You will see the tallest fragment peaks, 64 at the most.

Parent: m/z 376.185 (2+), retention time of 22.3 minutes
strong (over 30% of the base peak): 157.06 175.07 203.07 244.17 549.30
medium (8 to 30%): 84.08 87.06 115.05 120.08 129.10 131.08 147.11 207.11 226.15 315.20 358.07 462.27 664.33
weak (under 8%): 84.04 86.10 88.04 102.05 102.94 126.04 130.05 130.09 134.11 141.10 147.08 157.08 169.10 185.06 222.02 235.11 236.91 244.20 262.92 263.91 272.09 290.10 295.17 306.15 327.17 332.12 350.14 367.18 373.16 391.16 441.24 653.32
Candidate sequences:
1. SDSFAPK (very high)
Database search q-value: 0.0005 | Measured neutral mass: 750.355 Da
Assigned peaks: y1 at 147.11, y2 at 244.17, y3 at 315.20, y4 at 462.27, y5 at 549.30, y6 at 664.33, b2 at 203.07, b3 at 290.10, y1-H2O at 129.10, y1-NH3 at 130.09, y2-H2O at 226.15, b2-H2O at 185.06, b3-H2O at 272.09, a2 at 175.07, p-H2O 2+ at 367.18, int. AP-CO at 141.10, int. AP at 169.10, int. SF-CO at 207.11, int. SF at 235.11, int. SFA at 306.15, int. DSF-H2O at 332.12, int. DSF at 350.14, K-NH3 immonium at 84.08, D immonium at 88.04, F immonium at 120.08

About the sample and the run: Sample origin: Homo sapiens. Experimental condition: strain: HAP1; material: cells; dose: 5 µM; time: 4 hours; extract: diGly (ubiquitin remnant) peptide enrichment. The protein sample was treated with trypsin for digestion. The spectra come from Q Exactive Plus, and fragmentation was by HCD.